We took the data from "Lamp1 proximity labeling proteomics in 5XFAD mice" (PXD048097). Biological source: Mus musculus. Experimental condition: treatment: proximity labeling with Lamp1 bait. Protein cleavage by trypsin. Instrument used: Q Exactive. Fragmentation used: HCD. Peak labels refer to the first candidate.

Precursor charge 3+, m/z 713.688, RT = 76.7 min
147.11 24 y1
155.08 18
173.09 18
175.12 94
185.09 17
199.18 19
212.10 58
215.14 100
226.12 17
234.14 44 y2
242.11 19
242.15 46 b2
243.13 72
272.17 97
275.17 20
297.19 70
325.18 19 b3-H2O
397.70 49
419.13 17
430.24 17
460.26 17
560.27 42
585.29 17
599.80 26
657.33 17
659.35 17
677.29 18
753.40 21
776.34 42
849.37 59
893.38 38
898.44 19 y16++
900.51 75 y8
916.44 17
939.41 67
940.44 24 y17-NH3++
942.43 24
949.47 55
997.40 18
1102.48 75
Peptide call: LQTASDESYKDPTNIQLSK as its M+1 isotope
Estimated confidence: uncertain
Also possible: LQ[+0.9840]TASDESYKDPTNIQLSK (outside chance)
Either deamidation, or the instrument picked a heavier isotope.
Observed mass: 2138.042 Da (M+1 peak)